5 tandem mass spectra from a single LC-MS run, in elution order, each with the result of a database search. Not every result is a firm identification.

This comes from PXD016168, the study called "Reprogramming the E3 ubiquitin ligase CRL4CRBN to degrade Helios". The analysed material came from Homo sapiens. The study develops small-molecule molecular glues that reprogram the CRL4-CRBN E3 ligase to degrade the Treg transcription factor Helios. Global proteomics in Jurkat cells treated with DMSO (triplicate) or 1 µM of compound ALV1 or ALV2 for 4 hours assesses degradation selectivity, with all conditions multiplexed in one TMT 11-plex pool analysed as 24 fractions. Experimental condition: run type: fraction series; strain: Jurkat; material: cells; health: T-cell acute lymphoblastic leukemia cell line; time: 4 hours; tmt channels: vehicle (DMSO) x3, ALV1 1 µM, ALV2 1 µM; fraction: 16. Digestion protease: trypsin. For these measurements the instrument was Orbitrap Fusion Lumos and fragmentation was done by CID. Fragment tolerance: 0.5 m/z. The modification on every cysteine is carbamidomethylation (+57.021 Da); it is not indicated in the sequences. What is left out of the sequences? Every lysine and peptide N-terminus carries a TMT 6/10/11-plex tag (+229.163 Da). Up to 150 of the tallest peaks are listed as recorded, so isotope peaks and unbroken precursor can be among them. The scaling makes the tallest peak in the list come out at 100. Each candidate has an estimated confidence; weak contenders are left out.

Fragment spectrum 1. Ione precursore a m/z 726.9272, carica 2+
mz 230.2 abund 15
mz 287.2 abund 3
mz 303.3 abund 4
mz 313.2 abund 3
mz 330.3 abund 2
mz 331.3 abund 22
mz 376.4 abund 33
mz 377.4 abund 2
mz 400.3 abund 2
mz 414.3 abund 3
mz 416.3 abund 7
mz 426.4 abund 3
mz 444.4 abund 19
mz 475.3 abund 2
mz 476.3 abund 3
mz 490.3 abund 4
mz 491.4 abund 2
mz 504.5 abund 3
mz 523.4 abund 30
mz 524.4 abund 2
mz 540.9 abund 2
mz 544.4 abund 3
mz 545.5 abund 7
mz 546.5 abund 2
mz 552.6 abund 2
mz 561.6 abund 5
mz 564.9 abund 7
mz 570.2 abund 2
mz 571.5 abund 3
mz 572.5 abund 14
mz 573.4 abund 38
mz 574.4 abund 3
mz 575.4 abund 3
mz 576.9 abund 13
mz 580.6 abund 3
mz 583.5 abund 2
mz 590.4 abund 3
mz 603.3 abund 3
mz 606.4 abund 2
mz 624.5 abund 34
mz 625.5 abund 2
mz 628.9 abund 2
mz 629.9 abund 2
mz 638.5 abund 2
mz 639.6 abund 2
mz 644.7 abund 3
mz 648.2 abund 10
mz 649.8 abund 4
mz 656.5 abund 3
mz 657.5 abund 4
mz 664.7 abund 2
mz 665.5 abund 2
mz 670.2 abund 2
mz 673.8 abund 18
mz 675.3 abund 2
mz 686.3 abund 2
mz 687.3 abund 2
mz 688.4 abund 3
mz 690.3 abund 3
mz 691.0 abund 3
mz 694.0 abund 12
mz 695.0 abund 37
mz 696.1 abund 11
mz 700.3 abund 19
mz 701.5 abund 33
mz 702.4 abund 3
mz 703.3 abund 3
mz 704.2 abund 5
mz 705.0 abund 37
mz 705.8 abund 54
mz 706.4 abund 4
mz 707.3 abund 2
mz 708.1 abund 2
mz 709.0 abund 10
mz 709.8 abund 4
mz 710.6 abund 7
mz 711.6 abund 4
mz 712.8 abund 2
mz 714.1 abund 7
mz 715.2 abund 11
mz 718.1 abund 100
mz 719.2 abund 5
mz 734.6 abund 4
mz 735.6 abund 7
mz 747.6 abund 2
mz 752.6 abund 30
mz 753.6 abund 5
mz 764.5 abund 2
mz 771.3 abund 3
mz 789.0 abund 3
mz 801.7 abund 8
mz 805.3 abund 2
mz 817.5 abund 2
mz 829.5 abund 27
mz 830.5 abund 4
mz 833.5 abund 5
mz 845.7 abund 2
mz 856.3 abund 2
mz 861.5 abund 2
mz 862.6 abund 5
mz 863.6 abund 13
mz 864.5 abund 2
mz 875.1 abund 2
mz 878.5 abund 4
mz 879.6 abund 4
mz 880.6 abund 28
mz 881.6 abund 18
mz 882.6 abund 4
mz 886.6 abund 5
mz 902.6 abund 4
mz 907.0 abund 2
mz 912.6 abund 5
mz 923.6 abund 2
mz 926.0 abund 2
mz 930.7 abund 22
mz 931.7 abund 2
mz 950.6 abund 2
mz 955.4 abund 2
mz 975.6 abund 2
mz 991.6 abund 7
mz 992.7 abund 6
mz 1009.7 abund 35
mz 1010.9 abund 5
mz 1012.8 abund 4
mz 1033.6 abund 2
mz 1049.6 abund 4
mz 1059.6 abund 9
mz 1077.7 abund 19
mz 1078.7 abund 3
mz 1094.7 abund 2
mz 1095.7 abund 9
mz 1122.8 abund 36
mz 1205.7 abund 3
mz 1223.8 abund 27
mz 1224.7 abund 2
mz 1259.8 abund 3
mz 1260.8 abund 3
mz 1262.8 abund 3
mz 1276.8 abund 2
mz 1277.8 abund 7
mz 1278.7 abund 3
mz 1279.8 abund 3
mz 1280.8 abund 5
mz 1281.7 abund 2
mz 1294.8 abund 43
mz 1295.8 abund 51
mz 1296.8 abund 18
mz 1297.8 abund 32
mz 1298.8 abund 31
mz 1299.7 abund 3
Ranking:
1. TLQ[Deamidated]QQTFK	probable, 90%
2. TLQQ[Deamidated]QTFK	outside chance, 5%
Calculated mass: 1451.8390 Da
Error: +0.6 ppm
Matched intensity: 45%
Measured neutral mass: 1451.840 Da
Annotated peaks, taking the likeliest candidate: y1 376.4, y2 523.4, y3 624.5, y4 752.6, y5 880.6, y6 1009.7, y7 1122.8, b1 331.3, b2 444.4, b3 573.4, b4 701.5, b5 829.5, b6 930.7, b7 1077.7, y4-H2O 734.6, y4-NH3 735.6, y5-H2O 862.6, y5-NH3 863.6, y6-H2O 991.6, b2-H2O 426.4, b6-H2O 912.6, b7-H2O 1059.6, a1 303.3, a2 416.3, a3 545.5, parent-H2O 2+ 718.1, y1 isotope 377.4, y2 isotope 524.4, b3 isotope 574.4, y3 isotope 625.5, b4 isotope 702.4, y4 isotope 753.6, b5 isotope 830.5, y5-NH3 isotope 864.5, y5 isotope 881.6, b6 isotope 931.7, b7 isotope 1078.7

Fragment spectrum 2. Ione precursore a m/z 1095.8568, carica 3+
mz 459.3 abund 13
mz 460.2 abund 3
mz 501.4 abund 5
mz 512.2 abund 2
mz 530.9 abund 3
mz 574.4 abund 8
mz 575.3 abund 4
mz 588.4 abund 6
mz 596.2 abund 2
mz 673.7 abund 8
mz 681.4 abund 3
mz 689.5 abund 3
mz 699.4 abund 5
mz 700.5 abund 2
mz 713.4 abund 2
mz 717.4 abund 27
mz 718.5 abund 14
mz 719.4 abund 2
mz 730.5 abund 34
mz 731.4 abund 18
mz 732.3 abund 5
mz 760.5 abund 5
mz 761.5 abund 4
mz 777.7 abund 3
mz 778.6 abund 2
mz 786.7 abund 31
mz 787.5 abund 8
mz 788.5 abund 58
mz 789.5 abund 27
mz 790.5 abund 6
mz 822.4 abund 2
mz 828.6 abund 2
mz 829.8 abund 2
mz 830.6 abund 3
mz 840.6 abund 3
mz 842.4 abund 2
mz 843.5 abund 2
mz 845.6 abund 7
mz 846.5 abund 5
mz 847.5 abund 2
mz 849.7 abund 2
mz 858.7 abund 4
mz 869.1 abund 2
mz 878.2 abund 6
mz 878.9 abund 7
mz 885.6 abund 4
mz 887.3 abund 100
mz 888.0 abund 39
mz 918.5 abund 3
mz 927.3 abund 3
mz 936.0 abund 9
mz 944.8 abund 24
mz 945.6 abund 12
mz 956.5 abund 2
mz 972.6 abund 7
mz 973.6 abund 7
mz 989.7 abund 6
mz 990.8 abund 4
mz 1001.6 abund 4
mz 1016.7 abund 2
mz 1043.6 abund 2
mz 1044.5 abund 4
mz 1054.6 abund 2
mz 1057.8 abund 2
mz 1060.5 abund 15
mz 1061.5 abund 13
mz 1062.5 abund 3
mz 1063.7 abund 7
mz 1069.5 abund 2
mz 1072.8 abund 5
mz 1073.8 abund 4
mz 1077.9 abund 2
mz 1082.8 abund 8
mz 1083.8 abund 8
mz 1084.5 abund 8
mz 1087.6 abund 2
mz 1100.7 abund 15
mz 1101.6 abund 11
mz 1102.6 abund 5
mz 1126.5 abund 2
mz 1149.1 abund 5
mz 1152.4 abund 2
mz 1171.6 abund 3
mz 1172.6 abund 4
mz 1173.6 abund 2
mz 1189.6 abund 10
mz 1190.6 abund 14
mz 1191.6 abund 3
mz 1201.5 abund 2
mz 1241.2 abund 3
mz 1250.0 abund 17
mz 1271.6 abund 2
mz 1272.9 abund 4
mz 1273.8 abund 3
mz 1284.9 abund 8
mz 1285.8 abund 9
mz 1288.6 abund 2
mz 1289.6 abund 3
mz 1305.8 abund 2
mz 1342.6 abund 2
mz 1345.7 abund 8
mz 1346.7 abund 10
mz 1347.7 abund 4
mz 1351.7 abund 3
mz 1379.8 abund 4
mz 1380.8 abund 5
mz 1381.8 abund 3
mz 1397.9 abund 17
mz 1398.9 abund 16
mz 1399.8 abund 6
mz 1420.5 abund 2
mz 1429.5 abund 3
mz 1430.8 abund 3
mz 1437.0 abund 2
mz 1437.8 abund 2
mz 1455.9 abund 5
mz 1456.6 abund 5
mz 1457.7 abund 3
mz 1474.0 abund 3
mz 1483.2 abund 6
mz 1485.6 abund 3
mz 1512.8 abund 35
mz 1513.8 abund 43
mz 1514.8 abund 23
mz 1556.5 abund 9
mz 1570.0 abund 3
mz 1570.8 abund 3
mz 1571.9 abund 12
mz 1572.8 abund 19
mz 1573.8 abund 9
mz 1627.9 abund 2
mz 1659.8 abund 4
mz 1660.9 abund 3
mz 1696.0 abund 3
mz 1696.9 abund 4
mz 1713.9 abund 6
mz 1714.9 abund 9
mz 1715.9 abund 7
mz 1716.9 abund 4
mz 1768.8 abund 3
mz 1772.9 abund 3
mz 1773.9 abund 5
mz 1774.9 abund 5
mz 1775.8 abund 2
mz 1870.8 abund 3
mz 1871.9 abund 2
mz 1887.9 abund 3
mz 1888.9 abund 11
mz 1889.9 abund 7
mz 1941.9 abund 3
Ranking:
1. SLASEAPSQPSLN[Deamidated]GGSPEGVESQDGVDHFR via the M+1 peak	probable, 85%
Calculated mass: 3283.5432 Da
Matched intensity: 51%
Protein match: DNA-binding protein SMUBP-2 (IGHMBP2, P38935)
Measured neutral mass: 3284.549 Da (M+1 peak)
Annotated peaks: y3 459.3, y4 574.4, y6 730.5, y9 1060.5, y10 1189.6, y12 1345.7, y12 2+ 673.7, y14 1571.9, y14 2+ 786.7, y17 1772.9, y17 2+ 887.3, y18 1887.9, y18 2+ 944.8, y20 2+ 1044.5, y25 2+ 1284.9, b3 501.4, b4 588.4, b5 717.4, b6 788.5, b7 885.6, b8 972.6, b9 1100.7, b12 1397.9, b13 1512.8, b14 1570.0, b16 1713.9, y8-NH3 956.5, y10-NH3 1172.6, y11-NH3 1271.6, b12-H2O 1379.8, b12-NH3 1380.8, y3 isotope 460.2, y4 isotope 575.3, b5 isotope 718.5, y6 isotope 731.4, b6 isotope 789.5, y9 isotope 1061.5, b9 isotope 1101.6, y10-NH3 isotope 1173.6, b12-NH3 isotope 1381.8, b12 isotope 1398.9, b14 isotope 1570.8

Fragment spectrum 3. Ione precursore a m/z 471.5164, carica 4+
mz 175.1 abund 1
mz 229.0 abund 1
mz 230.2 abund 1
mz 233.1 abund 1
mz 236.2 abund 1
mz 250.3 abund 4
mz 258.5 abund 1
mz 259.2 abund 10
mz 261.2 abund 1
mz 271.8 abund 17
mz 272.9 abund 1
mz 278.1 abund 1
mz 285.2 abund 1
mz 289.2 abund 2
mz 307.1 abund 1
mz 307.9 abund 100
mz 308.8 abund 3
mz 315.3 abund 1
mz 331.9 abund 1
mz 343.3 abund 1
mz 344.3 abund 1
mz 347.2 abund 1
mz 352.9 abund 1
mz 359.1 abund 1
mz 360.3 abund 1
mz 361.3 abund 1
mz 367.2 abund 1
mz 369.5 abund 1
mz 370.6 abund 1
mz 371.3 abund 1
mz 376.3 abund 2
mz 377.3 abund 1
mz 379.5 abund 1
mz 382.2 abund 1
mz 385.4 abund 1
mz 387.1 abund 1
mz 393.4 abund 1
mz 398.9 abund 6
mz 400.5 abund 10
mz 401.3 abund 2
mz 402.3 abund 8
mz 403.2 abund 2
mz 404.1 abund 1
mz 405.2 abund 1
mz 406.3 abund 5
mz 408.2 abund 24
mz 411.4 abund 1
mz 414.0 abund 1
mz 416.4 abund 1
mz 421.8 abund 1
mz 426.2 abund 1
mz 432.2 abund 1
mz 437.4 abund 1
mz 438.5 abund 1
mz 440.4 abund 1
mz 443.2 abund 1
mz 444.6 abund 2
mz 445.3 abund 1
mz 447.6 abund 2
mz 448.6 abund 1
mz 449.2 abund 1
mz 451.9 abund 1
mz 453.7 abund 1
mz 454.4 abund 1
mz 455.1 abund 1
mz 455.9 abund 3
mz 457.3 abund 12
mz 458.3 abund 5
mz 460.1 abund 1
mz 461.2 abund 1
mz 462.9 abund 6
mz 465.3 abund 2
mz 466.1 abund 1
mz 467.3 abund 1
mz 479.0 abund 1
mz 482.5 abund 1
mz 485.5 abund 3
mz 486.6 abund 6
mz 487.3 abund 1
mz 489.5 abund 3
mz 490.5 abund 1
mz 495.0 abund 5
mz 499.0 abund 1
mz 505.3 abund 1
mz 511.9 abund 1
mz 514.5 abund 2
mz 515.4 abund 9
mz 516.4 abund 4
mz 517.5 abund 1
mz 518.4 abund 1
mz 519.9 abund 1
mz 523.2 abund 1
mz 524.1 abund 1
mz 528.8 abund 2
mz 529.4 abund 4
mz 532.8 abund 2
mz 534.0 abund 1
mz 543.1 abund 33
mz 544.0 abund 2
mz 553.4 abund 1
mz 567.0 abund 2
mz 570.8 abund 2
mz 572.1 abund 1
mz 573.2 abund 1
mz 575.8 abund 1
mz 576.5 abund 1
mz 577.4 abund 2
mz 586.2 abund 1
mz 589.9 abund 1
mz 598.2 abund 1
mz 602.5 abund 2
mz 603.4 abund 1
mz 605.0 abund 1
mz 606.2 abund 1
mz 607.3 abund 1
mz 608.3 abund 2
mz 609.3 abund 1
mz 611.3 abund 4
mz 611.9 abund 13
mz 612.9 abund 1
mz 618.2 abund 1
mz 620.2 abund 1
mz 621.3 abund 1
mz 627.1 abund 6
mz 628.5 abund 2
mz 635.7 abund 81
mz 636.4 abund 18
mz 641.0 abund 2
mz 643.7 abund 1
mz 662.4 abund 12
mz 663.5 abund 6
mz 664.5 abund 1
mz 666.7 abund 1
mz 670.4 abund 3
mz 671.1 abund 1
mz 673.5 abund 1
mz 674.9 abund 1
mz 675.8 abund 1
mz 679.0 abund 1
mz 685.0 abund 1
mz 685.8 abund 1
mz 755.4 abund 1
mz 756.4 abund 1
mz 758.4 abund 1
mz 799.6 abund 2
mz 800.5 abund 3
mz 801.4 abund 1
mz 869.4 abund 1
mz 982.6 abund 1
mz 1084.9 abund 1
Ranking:
1. IRN[Deamidated]GENGIHFLLNR	favoured, 75%
2. IRNGEN[Deamidated]GIHFLLNR	outside chance, 15%
Protein match: G-rich sequence factor 1 (GRSF1, Q12849)
Measured neutral mass: 1882.036 Da
Annotated peaks, taking the likeliest candidate: y3 402.3, y4 515.4, y5 662.4, y6 799.6, y6 2+ 400.5, y8 2+ 485.5, y11 2+ 635.7, b2 2+ 250.3, b3 2+ 307.9, b5 800.5, b7 2+ 486.6, b8 2+ 543.1, b9 2+ 611.3, b9 3+ 408.2, y7 2+ or b10 3+ 457.3, y3 isotope 403.2, y4 isotope 516.4, y5 isotope 663.5, b5 isotope 801.4

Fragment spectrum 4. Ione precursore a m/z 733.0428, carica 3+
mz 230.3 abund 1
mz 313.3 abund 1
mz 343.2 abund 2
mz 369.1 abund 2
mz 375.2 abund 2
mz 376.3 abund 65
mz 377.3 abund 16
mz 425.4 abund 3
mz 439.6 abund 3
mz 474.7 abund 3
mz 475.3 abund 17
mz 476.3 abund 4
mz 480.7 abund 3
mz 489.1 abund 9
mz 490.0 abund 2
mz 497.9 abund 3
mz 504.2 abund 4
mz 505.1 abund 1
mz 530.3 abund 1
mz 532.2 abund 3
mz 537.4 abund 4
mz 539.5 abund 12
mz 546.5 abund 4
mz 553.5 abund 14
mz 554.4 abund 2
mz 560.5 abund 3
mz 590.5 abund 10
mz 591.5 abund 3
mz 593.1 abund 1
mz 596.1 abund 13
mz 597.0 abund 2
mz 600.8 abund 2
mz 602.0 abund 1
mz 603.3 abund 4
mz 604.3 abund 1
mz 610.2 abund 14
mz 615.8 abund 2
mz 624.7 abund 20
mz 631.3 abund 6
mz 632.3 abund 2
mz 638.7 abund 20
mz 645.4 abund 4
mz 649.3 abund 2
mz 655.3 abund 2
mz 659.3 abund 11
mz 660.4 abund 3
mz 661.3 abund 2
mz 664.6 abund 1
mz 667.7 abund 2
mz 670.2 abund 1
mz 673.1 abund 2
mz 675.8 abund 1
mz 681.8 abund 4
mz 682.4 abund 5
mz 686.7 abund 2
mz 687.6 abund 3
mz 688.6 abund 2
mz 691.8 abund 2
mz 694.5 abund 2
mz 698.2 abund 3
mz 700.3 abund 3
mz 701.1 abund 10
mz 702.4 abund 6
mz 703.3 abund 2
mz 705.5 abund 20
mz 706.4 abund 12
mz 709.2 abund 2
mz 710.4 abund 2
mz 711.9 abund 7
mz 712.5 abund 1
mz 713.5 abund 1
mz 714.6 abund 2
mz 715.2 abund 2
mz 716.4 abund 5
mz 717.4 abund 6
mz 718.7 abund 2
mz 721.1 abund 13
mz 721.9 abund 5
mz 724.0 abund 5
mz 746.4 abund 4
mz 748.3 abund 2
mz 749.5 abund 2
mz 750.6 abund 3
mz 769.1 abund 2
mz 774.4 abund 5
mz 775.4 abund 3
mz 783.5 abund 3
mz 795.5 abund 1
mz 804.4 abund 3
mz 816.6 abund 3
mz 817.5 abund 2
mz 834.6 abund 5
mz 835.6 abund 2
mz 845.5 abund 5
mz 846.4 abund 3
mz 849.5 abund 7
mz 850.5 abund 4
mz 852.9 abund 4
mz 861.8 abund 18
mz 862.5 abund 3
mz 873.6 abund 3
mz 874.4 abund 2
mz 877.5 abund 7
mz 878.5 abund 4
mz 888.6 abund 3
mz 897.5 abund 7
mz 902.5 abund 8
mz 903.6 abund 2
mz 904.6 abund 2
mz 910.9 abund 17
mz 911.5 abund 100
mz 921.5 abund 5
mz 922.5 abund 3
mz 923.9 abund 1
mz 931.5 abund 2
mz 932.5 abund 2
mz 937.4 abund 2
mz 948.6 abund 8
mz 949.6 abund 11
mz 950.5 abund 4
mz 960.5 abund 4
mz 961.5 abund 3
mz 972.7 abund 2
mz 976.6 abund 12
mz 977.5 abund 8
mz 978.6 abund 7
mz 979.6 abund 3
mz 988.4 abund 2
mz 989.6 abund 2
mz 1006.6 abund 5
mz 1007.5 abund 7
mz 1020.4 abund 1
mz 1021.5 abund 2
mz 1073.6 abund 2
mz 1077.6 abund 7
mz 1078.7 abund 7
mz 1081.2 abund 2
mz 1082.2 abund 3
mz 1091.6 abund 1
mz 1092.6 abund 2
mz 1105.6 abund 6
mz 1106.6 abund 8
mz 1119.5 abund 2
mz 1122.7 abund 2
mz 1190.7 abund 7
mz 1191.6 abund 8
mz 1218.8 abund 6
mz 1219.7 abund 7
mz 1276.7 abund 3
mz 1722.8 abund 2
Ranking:
1. EEQM[Oxidation]SVQGICADQVK via the M+1 peak	favoured, 65%
Measured neutral mass: 2196.107 Da (M+1 peak)
Annotated peaks: y1 376.3, y2 475.3, y3 603.3, y8 2+ 560.5, y11 2+ 717.4, b7 1077.6, b7 2+ 539.5, b13 2+ 861.8, b4-NH3 746.4, y9 2+ or b9 2+ 624.7, y6 or b6 949.6, y1 isotope 377.3, y2 isotope 476.3, y3 isotope 604.3

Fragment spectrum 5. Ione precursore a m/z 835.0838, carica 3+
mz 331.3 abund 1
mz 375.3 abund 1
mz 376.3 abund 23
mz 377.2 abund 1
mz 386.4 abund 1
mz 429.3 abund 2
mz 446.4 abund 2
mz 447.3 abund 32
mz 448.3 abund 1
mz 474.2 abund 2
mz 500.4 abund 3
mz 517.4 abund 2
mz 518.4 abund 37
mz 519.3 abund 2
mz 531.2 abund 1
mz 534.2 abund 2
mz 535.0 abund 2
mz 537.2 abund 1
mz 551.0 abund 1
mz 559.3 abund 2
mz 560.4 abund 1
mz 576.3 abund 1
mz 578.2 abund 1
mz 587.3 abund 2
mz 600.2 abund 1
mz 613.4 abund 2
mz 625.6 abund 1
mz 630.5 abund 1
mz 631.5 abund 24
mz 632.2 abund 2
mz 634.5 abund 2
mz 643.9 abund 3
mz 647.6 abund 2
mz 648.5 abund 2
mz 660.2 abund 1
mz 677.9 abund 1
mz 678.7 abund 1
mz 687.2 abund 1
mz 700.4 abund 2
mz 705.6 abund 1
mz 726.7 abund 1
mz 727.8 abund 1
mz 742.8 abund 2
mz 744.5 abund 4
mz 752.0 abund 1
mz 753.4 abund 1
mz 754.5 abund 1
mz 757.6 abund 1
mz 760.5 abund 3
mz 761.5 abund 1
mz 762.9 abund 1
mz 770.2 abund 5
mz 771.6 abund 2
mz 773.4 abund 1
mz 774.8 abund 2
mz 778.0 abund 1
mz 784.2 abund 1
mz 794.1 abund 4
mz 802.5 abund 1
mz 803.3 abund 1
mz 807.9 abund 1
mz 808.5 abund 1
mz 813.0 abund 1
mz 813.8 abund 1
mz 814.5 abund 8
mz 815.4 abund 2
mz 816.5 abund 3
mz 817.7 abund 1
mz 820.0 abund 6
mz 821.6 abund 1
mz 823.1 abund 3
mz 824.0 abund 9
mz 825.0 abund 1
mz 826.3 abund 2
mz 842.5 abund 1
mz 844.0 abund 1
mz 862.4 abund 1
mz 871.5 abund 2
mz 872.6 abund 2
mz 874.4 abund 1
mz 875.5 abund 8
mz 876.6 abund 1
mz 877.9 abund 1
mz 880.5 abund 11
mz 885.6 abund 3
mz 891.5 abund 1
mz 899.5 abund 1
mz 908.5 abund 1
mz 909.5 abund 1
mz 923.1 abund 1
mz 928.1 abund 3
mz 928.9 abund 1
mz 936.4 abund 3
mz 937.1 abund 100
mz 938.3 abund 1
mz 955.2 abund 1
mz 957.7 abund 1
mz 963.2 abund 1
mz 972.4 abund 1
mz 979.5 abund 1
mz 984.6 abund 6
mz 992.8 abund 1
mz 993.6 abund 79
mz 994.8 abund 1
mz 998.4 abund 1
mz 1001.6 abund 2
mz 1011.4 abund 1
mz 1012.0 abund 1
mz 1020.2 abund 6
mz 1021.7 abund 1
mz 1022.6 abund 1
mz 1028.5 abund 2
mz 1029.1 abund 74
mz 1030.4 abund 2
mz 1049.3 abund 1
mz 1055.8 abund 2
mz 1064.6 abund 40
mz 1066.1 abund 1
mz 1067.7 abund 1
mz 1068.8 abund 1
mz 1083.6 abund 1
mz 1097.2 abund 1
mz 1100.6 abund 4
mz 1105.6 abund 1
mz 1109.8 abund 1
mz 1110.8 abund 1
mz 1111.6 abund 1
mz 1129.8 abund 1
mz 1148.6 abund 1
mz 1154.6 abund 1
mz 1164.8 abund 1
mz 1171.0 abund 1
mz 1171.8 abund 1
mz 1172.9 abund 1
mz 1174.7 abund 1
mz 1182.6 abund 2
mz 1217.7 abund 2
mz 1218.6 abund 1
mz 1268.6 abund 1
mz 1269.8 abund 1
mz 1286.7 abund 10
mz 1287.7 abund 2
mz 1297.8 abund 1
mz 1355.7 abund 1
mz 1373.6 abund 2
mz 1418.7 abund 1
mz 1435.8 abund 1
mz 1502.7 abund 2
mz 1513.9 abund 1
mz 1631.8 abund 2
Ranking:
1. DDANN[Deamidated]DPQWSEEQLIAAK	uncertain, 50%
2. DDAN[Deamidated]NDPQWSEEQLIAAK	uncertain, 40%
Protein match: Bifunctional phosphoribosylaminoimidazole carboxylase/phosphoribosylaminoimidazole succinocarboxamide synthetase (PAICS, P22234)
Measured neutral mass: 2502.230 Da
Annotated peaks, taking the likeliest candidate: y1 376.3, y2 447.3, y3 518.4, y4 631.5, y5 744.5, y7 1001.6, y12 2+ 814.5, b5 760.5, b6 875.5, b8 1100.6, b9 1286.7, b9 2+ 643.9, b10 1373.6, b12 2+ 816.5, b13 2+ 880.5, b14 2+ 937.1, b15 2+ 993.6, b16 2+ 1029.1, b17 2+ 1064.6, y2-H2O 429.3, y3-H2O 500.4, y4-H2O 613.4, b14-H2O 2+ 928.1, b16-H2O 2+ 1020.2, y1 isotope 377.2, y2 isotope 448.3, y3 isotope 519.3, b5 isotope 761.5, b6 isotope 876.6, b9 isotope 1287.7